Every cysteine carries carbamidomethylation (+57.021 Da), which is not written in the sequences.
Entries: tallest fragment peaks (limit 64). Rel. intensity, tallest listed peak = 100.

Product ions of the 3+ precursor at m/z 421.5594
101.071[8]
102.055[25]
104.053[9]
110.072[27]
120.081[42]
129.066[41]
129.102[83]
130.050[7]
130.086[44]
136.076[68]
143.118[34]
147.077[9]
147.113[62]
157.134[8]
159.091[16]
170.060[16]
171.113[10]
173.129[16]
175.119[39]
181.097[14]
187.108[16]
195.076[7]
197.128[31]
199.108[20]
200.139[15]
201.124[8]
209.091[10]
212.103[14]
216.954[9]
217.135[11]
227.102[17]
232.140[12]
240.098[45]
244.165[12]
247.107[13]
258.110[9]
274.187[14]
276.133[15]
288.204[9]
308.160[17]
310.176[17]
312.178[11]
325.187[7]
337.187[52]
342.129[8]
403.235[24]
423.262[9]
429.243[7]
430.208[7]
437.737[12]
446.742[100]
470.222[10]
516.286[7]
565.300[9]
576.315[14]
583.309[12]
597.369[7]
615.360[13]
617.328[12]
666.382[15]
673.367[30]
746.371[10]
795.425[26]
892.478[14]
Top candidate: EQIPEDKLYK, high, 99%
Precursor mass error: +0.8 ppm | Explained intensity: 44% | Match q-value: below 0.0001 | From protein: Plasma membrane calcium-transporting ATPase 3 (ATP2B3, Q16720) | Position in protein: 563-572 | Organism: Homo sapiens | Observed mass: 1261.656 Da | Stretches of unproven order: E1-Q2, D6-K7
Annotation:
  101.071 Q immonium
  102.055 a1
  129.102 y1-H2O
  130.086 y1-NH3
  136.076 Y immonium
  147.077 y2-NH3^2+
  147.113 y1
  240.098 b2-H2O
  258.110 b2
  310.176 y2
  342.129 internal PED
  423.262 y3
  437.737 y7-H2O^2+
  446.742 y7^2+
  470.222 internal PEDK
  583.309 internal PEDKL
  666.382 y5
  746.371 internal PEDKLY
  795.425 y6
  892.478 y7

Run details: Material from Homo sapiens was analysed. Sample conditions: material: brain tissue; clinical group: idiopathic Parkinson's disease. Enzyme used for proteolysis: trypsin. Tandem mass spectra were obtained on Q Exactive HF by means of HCD fragmentation.